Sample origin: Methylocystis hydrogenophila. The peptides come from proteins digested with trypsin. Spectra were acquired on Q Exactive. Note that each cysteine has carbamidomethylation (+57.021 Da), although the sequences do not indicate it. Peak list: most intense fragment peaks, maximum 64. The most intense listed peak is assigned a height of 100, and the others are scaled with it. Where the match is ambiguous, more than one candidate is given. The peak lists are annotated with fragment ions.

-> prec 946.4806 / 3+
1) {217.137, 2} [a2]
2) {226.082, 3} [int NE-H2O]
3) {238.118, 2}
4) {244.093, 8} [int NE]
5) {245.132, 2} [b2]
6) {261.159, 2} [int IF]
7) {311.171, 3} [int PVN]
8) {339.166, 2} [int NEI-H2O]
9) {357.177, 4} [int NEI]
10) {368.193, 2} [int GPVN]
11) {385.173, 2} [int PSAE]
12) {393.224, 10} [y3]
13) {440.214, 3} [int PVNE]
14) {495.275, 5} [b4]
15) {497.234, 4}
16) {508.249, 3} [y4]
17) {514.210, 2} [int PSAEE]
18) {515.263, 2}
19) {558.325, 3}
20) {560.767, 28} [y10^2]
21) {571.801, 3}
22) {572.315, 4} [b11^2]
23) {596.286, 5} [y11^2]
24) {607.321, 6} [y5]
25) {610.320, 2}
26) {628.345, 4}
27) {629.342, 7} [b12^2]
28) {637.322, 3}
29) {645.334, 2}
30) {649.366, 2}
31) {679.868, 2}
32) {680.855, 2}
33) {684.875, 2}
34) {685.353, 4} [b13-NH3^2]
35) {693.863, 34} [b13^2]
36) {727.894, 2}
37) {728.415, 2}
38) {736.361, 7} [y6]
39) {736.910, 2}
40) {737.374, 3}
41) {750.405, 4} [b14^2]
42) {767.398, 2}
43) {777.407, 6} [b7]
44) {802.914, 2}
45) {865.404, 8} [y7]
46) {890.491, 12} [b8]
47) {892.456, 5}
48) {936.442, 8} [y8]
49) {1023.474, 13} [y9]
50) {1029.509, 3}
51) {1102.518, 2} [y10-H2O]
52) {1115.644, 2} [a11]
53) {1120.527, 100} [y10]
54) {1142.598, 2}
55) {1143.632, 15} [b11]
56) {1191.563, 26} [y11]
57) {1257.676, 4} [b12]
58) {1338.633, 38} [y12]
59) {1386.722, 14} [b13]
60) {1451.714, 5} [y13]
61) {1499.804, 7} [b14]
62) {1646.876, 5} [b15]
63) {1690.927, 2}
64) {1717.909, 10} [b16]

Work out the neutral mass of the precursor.
The value is 2836.420 Da, the product of (m/z − 1.00728) and 3.

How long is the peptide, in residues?
Residues: 26.

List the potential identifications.
1. MLIHPGQIGPVNEIFAPSAEEVDFAR	99%